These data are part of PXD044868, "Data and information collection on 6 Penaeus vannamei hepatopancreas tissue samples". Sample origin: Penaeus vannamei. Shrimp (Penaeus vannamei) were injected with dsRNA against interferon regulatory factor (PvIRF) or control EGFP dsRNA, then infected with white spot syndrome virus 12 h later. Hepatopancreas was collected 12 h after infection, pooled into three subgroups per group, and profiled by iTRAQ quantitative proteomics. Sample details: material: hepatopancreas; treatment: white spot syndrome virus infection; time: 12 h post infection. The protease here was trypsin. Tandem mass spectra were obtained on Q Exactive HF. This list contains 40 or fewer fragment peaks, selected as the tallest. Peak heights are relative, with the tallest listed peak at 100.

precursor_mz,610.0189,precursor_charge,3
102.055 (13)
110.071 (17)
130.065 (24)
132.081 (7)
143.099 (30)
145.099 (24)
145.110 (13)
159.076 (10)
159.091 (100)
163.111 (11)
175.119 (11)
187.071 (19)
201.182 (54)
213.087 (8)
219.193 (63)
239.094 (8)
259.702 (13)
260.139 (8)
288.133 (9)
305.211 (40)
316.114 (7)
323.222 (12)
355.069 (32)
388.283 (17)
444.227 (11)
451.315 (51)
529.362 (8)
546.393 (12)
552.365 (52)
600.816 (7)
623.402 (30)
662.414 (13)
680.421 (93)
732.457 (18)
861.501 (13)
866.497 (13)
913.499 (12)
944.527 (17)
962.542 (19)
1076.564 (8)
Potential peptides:
#1 K(+304.21)IGEETWGATK(+304.21), probability 90%
#2 (+304.21)-KIGEETWGATK(+304.21), probability 10%
Same sequence; the site is what is uncertain.
Chemical formula: C68[13C]14H134N20[15N]2O24; Precursor mass error: -0.2 ppm; Explained intensity: 59%; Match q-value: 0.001; Residues whose order the peaks leave open: K1-I2, G3-E4
Peak labels (first sequence): 102.055 = imm(E), 159.076 = GE-CO internal, 159.091 = imm(W), 187.071 = GE internal, 260.139 = TW-CO internal, 288.133 = TW internal, 305.211 = cleaved tag, 316.114 = GEE internal, 451.315 = y1, 529.362 = b2-NH3, 546.393 = b2, 552.365 = y2, 623.402 = y3, 662.414 = y4-H2O, 680.421 = y4, 732.457 = b4, 861.501 = b5, 866.497 = y5, 944.527 = b6-H2O, 962.542 = b6